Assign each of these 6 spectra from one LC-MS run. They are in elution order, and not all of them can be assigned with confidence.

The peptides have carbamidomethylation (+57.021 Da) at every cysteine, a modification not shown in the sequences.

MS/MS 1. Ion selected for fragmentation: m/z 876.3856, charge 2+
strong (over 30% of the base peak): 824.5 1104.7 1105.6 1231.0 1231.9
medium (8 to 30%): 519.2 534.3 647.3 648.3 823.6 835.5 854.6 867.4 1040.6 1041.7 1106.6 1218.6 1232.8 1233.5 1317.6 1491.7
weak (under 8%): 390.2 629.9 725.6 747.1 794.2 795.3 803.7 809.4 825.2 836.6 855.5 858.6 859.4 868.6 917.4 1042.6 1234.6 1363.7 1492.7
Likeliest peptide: PYEEEPGDMAVVQCK - high
Precursor mass error: +1.4 ppm | Share of listed intensity explained: 38%
Fragment matches:
390.2 b3
519.2 b4
534.3 y4
648.3 b5
835.5 y7
836.6 y7 iso1
867.4 parent-H2O(2+)
917.4 b8
1104.7 y10
1105.6 y10 iso1
1218.6 b11
1233.5 y11
1234.6 y11 iso1
1317.6 b12
1491.7 y13
1492.7 y13 iso1

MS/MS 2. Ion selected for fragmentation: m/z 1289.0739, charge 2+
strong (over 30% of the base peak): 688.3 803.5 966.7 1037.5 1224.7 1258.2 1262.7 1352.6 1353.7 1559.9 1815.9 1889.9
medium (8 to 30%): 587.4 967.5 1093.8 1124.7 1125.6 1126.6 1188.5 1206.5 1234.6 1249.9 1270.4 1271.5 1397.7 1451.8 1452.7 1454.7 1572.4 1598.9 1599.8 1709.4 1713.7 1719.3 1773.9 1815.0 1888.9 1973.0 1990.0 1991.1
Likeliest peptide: no reliable match

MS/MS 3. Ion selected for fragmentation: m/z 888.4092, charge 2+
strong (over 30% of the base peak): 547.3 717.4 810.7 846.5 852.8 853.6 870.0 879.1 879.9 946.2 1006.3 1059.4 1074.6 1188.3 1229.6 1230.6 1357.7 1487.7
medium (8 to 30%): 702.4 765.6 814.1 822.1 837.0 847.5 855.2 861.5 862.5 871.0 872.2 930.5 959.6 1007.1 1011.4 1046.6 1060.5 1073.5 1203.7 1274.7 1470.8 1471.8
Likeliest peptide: not identified

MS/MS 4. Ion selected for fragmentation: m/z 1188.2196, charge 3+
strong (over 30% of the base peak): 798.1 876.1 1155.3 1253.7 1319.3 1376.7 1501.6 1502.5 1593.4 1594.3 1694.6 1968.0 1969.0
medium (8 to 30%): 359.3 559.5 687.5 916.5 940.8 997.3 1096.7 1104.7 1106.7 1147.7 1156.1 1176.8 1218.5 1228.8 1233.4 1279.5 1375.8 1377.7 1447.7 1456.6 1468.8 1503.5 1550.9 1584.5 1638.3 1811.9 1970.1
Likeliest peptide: none found

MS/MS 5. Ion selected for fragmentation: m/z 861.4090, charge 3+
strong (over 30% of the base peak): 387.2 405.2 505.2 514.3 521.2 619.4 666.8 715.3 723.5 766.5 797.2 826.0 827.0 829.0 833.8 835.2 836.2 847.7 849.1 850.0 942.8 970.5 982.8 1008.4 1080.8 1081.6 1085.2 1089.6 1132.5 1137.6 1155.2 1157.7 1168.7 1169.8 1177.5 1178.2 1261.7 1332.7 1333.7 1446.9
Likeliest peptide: not identified

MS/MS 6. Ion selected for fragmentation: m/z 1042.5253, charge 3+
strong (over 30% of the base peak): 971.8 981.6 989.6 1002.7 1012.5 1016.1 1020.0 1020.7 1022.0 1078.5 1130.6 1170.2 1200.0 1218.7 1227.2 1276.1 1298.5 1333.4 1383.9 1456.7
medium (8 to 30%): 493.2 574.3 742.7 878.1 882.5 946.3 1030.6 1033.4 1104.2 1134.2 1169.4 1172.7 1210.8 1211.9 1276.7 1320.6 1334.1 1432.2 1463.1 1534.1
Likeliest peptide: no confident match

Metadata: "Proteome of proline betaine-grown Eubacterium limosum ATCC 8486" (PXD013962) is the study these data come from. The specimen is from Eubacterium limosum. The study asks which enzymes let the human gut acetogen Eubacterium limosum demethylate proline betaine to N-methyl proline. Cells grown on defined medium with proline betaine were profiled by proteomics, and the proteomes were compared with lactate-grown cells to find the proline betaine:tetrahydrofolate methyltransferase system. Sample details: strain: ATCC 8486; material: cells; medium: defined medium with 50 mM proline betaine; treatment: growth substrate proline betaine. The peptides come from proteins digested with trypsin. Source instrument: Orbitrap Fusion. Fragment m/z values are accurate only to about 0.5.